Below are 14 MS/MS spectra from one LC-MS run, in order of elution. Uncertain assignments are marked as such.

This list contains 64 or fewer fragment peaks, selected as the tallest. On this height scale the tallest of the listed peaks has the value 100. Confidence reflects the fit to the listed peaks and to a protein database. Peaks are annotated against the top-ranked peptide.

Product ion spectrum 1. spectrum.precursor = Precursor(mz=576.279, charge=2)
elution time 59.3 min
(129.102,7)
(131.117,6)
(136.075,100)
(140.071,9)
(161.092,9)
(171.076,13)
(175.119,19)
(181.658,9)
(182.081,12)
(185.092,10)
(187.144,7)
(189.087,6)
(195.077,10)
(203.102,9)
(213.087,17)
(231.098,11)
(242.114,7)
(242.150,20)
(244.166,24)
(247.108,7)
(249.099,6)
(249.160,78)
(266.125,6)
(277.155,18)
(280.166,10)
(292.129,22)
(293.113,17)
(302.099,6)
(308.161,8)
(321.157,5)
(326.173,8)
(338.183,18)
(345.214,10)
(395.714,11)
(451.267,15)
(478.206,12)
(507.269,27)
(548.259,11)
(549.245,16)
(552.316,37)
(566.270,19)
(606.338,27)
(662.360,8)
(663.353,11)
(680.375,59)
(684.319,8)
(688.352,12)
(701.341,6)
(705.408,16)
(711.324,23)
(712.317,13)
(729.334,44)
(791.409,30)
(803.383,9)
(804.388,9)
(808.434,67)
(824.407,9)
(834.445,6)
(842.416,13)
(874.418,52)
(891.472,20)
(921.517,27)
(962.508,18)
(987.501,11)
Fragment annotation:
- immonium Y, 136.08
- y1, 182.08
- b2-NH3, 249.10
- b2, 266.13
- y2-H2O, 292.13
- y2-NH3, 293.11
- b5-NH3, 478.21
- b6-H2O, 548.26
- b6-NH3, 549.25
- b6, 566.27
- a7, 701.34
- b7-H2O, 711.32
- b7, 729.33
- b8-H2O, 824.41
- b8, 842.42
Plausible peptides:
* QHTGAAYLQY (firm)
Modifications: none; Chemical formula: C52H74N14O16; Intensity explained: 27%; Bond coverage: 5 of 9; From protein: Long-chain-fatty-acid--AMP ligase FadD26 (fadD26, P9WQ43); Precursor neutral mass: 1150.543 Da

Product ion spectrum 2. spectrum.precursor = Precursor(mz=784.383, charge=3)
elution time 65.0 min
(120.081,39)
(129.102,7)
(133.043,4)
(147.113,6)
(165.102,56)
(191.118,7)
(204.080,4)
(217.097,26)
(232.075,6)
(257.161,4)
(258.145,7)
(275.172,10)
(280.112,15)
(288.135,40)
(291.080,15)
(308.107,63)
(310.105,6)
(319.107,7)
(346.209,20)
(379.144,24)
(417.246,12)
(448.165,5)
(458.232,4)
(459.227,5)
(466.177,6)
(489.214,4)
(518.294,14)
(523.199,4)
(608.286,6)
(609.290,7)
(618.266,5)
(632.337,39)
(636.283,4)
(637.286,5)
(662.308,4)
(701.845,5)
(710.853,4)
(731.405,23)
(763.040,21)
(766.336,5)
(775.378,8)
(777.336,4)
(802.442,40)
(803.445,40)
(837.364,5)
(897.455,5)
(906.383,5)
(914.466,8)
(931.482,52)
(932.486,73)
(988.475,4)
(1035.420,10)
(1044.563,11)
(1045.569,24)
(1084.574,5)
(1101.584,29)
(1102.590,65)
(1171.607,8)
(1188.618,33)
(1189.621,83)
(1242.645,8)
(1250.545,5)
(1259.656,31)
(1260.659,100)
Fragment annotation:
- immonium F, 120.08
- y2-NH3, 257.16
- b8-NH3^2+, 458.23
- y7, 837.36
- b8-H2O, 914.47
- b8, 932.49
- b12, 1188.62
- b12 M+1, 1189.62
Plausible peptides:
* DRLFDTLAAAGGPEVDEGFDVR at M+1 (tentative)
Precursor neutral mass: 2350.127 Da (M+1 peak)

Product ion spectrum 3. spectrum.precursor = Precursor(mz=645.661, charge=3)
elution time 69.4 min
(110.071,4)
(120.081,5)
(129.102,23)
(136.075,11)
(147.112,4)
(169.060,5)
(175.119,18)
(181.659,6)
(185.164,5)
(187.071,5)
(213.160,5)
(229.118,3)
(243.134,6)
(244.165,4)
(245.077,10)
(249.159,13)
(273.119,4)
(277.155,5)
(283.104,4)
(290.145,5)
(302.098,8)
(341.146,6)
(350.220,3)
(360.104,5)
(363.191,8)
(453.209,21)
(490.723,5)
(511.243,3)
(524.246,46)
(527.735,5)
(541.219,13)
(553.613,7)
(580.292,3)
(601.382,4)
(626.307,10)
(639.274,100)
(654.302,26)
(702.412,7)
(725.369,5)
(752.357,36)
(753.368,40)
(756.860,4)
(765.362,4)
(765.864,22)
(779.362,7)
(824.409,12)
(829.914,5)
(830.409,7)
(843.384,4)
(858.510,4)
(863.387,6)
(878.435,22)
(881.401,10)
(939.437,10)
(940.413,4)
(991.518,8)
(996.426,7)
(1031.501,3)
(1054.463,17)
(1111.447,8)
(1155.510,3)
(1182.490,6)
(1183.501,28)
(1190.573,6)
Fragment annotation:
- immonium H, 110.07
- y1-H2O, 129.10
- immonium Y, 136.08
- y1, 147.11
- a2, 249.16
- b2, 277.16
- y7^2+, 490.72
- y13-H2O^2+, 756.86
- y13^2+, 765.86
- y14^2+, 829.91
- y14^2+ M+1, 830.41
- y6, 843.38
- y9, 1190.57
Plausible peptides:
* YIKPGGEPIHDVEYW(+3.99)K (speculative)
Precursor neutral mass: 1933.961 Da

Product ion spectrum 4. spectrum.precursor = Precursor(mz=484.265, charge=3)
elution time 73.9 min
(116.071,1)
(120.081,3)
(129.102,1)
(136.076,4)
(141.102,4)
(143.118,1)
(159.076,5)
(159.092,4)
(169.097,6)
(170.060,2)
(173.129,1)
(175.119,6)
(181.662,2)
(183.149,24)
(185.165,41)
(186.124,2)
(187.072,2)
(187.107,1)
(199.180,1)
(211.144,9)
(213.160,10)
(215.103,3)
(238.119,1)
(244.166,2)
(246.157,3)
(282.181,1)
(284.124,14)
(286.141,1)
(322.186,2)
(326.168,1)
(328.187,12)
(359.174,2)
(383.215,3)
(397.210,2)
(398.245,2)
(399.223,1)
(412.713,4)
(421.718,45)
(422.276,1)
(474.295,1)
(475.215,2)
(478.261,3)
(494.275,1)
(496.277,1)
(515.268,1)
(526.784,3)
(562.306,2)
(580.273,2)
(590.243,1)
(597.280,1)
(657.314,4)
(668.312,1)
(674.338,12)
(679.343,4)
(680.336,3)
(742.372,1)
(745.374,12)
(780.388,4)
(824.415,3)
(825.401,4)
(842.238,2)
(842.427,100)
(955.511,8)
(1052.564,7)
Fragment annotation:
- int. AP-CO, 141.10
- int. DA-CO, 159.08
- immonium W, 159.09
- int. AP, 169.10
- y1, 175.12
- int. PL-CO, 183.15
- a2, 185.17
- int. DA, 187.07
- int. VD-CO, 187.11
- int. PL, 211.14
- b2, 213.16
- int. VD, 215.10
- y2, 246.16
- int. APL, 282.18
- int. DAP, 284.12
- int. VDA, 286.14
- b3, 328.19
- int. PAW(+3.99), 359.17
- y3, 383.22
- int. DAPL, 397.21
- b4, 399.22
- y7-H2O^2+, 412.71
- y7^2+, 421.72
- y8^2+, 478.26
- b5, 496.28
- y9^2+, 526.78
- y10^2+, 562.31
- int. PAW(+3.99)TH, 597.28
- y5-NH3, 657.31
- int. PAW(+3.99)THA, 668.31
- y5, 674.34
- y6, 745.37
- y7-H2O, 824.42
- y7-NH3, 825.40
- y7, 842.43
- y8, 955.51
- y9, 1052.56
Plausible peptides:
* LVDAPLPAW(+3.99)THAR (good)
Modifications: oxidation to kynurenine on W9; Chemical formula: C66H103N19O18; Intensity explained: 87%; Bond coverage: 10 of 12; From protein: Probable multifunctional mycocerosic acid synthase membrane-associated Mas (mas, I6Y231); Precursor neutral mass: 1449.773 Da

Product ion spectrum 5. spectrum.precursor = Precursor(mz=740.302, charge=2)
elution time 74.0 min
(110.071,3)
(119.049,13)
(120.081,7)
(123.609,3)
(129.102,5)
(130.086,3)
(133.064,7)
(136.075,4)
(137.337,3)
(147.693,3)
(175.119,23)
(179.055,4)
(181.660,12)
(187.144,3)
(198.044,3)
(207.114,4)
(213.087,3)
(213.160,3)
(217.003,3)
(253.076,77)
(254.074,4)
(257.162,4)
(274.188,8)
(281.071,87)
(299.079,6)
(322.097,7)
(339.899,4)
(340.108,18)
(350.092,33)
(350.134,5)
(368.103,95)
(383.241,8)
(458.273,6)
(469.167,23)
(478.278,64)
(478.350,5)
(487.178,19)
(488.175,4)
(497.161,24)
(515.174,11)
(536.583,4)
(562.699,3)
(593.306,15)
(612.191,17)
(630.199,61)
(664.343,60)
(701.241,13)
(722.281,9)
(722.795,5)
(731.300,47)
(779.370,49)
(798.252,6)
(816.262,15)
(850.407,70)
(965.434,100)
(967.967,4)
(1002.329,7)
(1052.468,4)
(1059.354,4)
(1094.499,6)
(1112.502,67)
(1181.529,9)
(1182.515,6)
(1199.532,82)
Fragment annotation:
- immonium H, 110.07
- immonium F, 120.08
- y1, 175.12
- a2, 253.08
- y2-NH3, 257.16
- y2, 274.19
- b2, 281.07
- a3, 340.11
- b3-H2O, 350.09
- int. SFD, 350.13
- b3, 368.10
- y4, 478.28
- a4, 487.18
- b4-H2O, 497.16
- b4, 515.17
- y5, 593.31
- b5-H2O, 612.19
- b5, 630.20
- y6, 664.34
- b6, 701.24
- p-H2O^2+, 731.30
- y7, 779.37
- b7-H2O, 798.25
- b7, 816.26
- y8, 850.41
- y9, 965.43
- b9, 1002.33
- b10, 1059.35
- y10-H2O, 1094.50
- y10, 1112.50
- y11-H2O, 1181.53
- y11-NH3, 1182.52
- y11, 1199.53
Plausible peptides:
* C(+39.99)HSFDADADGFVR (fair)
Precursor neutral mass: 1478.589 Da

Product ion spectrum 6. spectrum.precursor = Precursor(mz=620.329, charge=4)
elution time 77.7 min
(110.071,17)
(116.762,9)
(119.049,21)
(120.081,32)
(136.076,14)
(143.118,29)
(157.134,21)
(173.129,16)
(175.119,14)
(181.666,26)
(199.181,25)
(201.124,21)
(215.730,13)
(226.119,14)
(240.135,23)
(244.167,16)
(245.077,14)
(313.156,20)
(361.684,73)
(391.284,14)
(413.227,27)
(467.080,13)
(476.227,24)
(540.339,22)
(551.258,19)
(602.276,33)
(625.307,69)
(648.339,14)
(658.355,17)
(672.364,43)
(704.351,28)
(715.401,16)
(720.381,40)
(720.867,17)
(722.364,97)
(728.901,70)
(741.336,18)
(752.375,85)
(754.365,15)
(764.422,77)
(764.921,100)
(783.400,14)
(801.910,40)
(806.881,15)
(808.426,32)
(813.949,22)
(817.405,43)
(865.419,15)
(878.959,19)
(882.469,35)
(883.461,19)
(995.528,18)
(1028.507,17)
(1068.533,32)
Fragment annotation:
- immonium H, 110.07
- y1, 175.12
- y5^2+, 313.16
- y6^2+, 361.68
- y3, 413.23
- b5, 551.26
- y5, 625.31
- b12^2+, 672.36
- y6-H2O, 704.35
- b13-NH3^2+, 720.38
- y6, 722.36
- b13^2+, 728.90
- b14^2+, 764.42
- b14^2+ M+1, 764.92
- b15^2+, 813.95
Plausible peptides:
* GDQLHPLREPSLLAVEPPDHTR at M+1 (good)
Modifications: none; Chemical formula: C108H173N33O34; Intensity explained: 45%; Bond coverage: 9 of 21; From protein: Putative cytochrome P450 140 (cyp140, P9WPL9); Precursor neutral mass: 2477.287 Da (M+1 peak)

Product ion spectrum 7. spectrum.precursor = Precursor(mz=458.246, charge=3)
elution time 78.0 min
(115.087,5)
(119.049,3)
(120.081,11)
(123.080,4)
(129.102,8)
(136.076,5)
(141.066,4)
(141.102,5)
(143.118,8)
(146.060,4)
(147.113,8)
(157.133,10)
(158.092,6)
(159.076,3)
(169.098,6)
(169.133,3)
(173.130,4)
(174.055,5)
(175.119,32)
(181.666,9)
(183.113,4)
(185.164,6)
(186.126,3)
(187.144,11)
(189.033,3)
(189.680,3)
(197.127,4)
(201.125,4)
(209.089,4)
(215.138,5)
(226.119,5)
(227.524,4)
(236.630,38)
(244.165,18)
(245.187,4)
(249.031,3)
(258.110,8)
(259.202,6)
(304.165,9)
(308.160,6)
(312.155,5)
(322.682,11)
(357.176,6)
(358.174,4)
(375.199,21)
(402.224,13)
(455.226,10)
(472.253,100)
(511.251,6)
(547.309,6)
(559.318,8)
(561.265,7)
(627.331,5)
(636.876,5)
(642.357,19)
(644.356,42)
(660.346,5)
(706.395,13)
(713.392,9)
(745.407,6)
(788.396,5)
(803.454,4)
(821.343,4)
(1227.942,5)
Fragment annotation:
- int. PA-CO, 141.10
- y1-NH3, 158.09
- int. PA, 169.10
- y1, 175.12
- y4^2+, 236.63
- int. QE, 258.11
- b2, 304.17
- int. QEV, 357.18
- y3-NH3, 358.17
- y3, 375.20
- y4-NH3, 455.23
- y4, 472.25
- b4, 561.27
- y6, 642.36
- b5, 660.35
- y7, 713.39
- b7, 788.40
Plausible peptides:
* LW(+3.99)QEVAGLPAER (good)
Modifications: oxidation to kynurenine on W2; Chemical formula: C61H97N17O19; Intensity explained: 47%; Bond coverage: 8 of 11; From protein: Alanine--tRNA ligase (alaS, P9WFW7); Precursor neutral mass: 1371.716 Da

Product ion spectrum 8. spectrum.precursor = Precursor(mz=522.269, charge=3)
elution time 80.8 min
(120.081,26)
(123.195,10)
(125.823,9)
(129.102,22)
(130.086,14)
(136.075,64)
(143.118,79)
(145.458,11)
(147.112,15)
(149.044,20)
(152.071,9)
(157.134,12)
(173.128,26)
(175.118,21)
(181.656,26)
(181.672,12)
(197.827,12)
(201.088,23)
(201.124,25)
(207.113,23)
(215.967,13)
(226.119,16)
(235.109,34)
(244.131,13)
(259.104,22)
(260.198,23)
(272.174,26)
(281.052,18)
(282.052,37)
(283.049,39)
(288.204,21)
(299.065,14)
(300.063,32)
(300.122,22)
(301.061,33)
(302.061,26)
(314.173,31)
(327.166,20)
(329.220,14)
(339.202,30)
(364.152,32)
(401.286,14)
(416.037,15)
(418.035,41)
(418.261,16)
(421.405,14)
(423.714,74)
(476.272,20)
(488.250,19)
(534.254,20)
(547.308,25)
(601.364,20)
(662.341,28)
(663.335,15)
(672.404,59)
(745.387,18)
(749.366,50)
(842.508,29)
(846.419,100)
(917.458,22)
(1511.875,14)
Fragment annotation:
- y1-H2O, 129.10
- y1-NH3, 130.09
- immonium Y, 136.08
- a2, 143.12
- y1, 147.11
- y2, 260.20
- int. PSD, 300.12
- int. AEL, 314.17
- int. YAE, 364.15
- y8^2+, 423.71
- y4, 476.27
- b5, 534.25
- y5, 547.31
- y6, 662.34
- y7, 749.37
- y8, 846.42
- y9, 917.46
Plausible peptides:
* GIYAELAPSDASELK at M+1 (firm)
Modifications: none; Chemical formula: C69H110N16O25; Intensity explained: 40%; Bond coverage: 9 of 14; From protein: Uncharacterized protein Rv2411c (Rv2411c, P9WLA9); Precursor neutral mass: 1563.785 Da (M+1 peak)

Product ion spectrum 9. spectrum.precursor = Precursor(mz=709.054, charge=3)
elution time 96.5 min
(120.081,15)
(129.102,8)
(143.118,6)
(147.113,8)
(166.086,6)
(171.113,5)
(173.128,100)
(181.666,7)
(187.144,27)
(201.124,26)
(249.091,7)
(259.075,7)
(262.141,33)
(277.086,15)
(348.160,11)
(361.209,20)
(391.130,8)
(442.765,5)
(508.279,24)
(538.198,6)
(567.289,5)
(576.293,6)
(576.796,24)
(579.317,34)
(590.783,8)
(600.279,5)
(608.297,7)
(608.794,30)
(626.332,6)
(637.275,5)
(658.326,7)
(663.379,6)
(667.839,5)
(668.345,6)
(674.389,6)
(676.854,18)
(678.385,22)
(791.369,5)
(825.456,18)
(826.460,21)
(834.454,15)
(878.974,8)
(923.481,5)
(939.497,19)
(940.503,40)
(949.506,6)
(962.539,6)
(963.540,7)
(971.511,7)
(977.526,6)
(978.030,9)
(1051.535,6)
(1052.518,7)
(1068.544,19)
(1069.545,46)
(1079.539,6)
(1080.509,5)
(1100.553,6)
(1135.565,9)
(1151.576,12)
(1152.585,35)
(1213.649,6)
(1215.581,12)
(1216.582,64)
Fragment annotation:
- a2, 143.12
- b2, 171.11
- y5, 567.29
- y8, 834.45
- y18-NH3^2+, 940.50
- y9, 971.51
- y19^2+, 977.53
- y19^2+ M+1, 978.03
- y10, 1100.55
- y11, 1213.65
Plausible peptides:
* VAGGADTLLLLEHPAVYTAGR at M+1 (good)
Modifications: none; Chemical formula: C95H154N26O29; Intensity explained: 11%; Bond coverage: 6 of 20; From protein: Octanoyltransferase (lipB, P9WK83); Precursor neutral mass: 2124.140 Da (M+1 peak)

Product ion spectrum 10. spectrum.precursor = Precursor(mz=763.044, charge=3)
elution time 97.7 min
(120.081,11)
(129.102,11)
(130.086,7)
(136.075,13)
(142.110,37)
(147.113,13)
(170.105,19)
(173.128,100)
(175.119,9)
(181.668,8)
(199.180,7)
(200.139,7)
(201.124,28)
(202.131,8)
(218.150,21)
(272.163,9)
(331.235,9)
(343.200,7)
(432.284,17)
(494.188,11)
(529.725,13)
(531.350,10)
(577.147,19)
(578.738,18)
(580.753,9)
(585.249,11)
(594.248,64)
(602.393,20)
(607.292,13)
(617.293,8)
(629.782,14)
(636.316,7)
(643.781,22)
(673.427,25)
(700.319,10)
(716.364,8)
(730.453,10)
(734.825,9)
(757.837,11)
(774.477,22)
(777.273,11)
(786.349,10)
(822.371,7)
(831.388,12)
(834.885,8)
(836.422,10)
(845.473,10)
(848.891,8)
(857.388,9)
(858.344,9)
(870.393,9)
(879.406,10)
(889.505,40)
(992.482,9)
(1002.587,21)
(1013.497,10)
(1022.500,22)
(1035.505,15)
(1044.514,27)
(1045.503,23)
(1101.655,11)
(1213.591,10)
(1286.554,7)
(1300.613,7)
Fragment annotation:
- y1-H2O, 129.10
- y1-NH3, 130.09
- y1, 147.11
- a2, 173.13
- y2-H2O, 200.14
- b2, 201.12
- y2, 218.15
- b3, 272.16
- y3, 331.24
- int. TAAV, 343.20
- y4, 432.28
- y5, 531.35
- y6, 602.39
- y7, 673.43
- y8, 774.48
- b8, 836.42
- b17-NH3^2+, 870.39
- y9, 889.51
- y10, 1002.59
- b20^2+, 1035.51
- y11, 1101.66
Plausible peptides:
* SIAEQGHLPAEVLDTAAVTIAK with an iron(III) ion in place of three protons (+52.911 Da) (unlocalised) (good)
From protein: Succinate--CoA ligase [ADP-forming] subunit beta (sucC, P9WGC5); Precursor neutral mass: 2286.110 Da

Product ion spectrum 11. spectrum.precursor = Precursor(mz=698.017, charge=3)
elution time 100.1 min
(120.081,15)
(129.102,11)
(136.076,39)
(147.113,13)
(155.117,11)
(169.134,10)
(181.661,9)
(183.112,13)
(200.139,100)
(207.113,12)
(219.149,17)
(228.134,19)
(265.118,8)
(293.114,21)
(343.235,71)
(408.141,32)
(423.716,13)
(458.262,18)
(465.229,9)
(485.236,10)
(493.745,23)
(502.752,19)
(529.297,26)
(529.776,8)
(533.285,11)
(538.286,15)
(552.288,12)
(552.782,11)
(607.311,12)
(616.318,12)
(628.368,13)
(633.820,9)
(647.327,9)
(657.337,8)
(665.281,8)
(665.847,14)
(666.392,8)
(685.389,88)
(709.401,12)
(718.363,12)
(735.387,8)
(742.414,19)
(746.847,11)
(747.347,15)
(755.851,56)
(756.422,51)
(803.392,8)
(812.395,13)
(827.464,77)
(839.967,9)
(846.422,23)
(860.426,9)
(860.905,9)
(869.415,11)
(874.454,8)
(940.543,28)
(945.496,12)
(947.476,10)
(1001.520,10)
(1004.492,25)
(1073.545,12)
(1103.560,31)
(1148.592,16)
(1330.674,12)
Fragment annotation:
- immonium F, 120.08
- y4, 529.30
- y18^3+, 616.32
- y5, 628.37
- y6, 685.39
- y7, 756.42
- y8, 827.46
Plausible peptides:
* SREEMFGGGRGVAAGVWAPR at M+2 (fair)
Precursor neutral mass: 2091.029 Da (M+2 peak)

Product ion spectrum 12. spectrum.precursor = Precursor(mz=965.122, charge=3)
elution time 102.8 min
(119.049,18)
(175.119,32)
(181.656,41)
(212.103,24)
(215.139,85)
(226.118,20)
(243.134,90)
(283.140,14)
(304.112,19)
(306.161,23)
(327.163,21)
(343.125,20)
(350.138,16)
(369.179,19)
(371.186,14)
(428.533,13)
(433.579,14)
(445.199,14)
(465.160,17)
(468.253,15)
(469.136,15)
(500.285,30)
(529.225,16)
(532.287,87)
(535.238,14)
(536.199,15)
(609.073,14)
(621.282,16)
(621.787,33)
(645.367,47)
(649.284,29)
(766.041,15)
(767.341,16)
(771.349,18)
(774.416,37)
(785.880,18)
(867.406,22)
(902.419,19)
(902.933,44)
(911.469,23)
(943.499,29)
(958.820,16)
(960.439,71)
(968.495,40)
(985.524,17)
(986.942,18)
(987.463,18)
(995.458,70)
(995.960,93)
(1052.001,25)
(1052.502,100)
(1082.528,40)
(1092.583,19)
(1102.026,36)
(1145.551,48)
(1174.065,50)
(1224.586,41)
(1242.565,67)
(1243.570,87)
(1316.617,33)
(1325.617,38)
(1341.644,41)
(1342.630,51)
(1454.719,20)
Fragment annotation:
- y1, 175.12
- a2, 215.14
- b2, 243.13
- int. SDT, 304.11
- int. DAY, 350.14
- b4, 445.20
- int. DAYD, 465.16
- y6, 532.29
- y12^2+, 621.79
- y7, 645.37
- b8-H2O, 771.35
- y8, 774.42
- y17^2+, 902.42
- y9, 911.47
- y10, 968.50
- y19-NH3^2+, 986.94
- y19^2+, 995.46
- y19^2+ M+1, 995.96
- y20^2+, 1052.00
- y20^2+ M+1, 1052.50
- y11, 1082.53
- y12, 1242.57
- y12 M+1, 1243.57
- y26-NH3^2+, 1316.62
- y13, 1341.64
- y14, 1454.72
Plausible peptides:
* IESDTGSVLADAYDIVC(+57.02)NGHEIGGGSVR at M+2 (fair)
* IESDTGSVLADAYDIVC(+57.02)N(+0.98)GHEIGGGSVR at M+1 (speculative)
A deamidated peptide is hard to tell from a heavier isotope of the unmodified one.
From protein: Aspartate--tRNA(Asp/Asn) ligase (aspS, P9WFW3); Precursor neutral mass: 2892.344 Da (M+2 peak)

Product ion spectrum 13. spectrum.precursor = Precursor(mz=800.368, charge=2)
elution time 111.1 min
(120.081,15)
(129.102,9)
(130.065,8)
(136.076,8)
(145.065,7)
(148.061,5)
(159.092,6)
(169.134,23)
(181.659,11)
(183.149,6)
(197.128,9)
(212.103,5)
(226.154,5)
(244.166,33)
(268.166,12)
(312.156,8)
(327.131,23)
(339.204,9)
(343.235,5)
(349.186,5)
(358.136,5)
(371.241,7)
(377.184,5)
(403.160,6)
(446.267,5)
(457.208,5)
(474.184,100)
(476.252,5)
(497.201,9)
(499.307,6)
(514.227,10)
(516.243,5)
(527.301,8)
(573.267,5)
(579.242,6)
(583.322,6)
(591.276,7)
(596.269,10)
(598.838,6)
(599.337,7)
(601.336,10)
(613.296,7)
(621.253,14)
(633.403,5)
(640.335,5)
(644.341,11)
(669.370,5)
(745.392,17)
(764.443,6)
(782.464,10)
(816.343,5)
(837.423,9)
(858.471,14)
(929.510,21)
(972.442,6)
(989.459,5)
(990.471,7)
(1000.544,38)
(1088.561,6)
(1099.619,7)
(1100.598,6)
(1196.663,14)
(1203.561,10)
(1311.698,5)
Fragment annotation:
- immonium Y, 136.08
- b3, 358.14
- b4, 457.21
- y5-H2O, 573.27
- y5, 591.28
Plausible peptides:
* DNQVYMRTTEGER at M+1 (tentative)
Precursor neutral mass: 1598.721 Da (M+1 peak)

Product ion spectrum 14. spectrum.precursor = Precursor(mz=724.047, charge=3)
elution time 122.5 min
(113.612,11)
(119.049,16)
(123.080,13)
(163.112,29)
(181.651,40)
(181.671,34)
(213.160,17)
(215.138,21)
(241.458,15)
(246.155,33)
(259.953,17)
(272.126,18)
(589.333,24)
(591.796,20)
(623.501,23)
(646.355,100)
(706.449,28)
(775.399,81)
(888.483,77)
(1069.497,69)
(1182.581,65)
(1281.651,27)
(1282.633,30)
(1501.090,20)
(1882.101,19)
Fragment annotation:
- int. LV, 213.16
- int. TL, 215.14
- y2, 246.16
- b3, 272.13
- y5, 589.33
- b11^2+, 591.80
- y6, 646.36
- y7, 775.40
- y8, 888.48
- b10, 1069.50
- b11, 1182.58
- b12, 1281.65
Plausible peptides:
* DGVVAHFVEDLVLEGTLEAR at M+1 (good)
Modifications: none; Chemical formula: C96H153N25O32; Intensity explained: 65%; Bond coverage: 8 of 19; From protein: UTP--glucose-1-phosphate uridylyltransferase (galU, O05576); Precursor neutral mass: 2169.119 Da (M+1 peak)

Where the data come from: Material from Mycobacterium tuberculosis H37Rv was analysed. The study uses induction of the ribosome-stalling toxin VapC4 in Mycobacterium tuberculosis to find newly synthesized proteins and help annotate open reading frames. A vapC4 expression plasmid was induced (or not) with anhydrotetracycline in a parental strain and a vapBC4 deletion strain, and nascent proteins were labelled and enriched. Proteins were digested with trypsin. The instrument used was Orbitrap Eclipse.